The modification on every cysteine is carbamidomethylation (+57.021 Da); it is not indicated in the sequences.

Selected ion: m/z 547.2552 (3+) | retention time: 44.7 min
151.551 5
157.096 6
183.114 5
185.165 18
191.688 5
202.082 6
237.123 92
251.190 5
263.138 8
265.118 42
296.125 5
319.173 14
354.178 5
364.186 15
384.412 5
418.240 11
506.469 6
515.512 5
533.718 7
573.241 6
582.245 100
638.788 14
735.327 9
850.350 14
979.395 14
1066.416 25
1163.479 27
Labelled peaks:
237.12	a2
263.14	int. YV
265.12	b2
364.19	b3
418.24	y3
533.72	y9(2+)
573.24	y10-18(2+)
582.25	y10(2+)
638.79	y11(2+)
735.33	y6
850.35	y7
979.40	y8
1163.48	y10
Putative peptide: TYVIPSEDSDDDRK
Match confidence: firm
Modified residues: none
Elemental formula: C68H106N18O29
Theoretical neutral mass: 1638.7373 Da
Mass error: +3.9 ppm
Intensity explained: 76%
Bonds covered: 8 of 13
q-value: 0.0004
Protein: Chitinase-3-like protein 1 (BV898_12667, A0A1W0WD88)
Organism: Hypsibius exemplaris
Measured neutral mass: 1638.744 Da

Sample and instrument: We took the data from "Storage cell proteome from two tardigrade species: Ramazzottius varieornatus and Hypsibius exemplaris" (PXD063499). Species listed for the study: Ramazzottius varieornatus and Hypsibius exemplaris. Storage cells from 100 starved adults per replicate isolated in HBSS, filtered (35 µm), processed with iST kit (lysis, trypsin digestion); nanoLC C18 120 min gradient, Orbitrap Exploris 480 with FAIMS (CV -45/-60), DDA HCD. Sample details: material: storage cells; treatment: starved 48 h. The protease here was trypsin. Measured on Orbitrap Exploris 480 (HCD).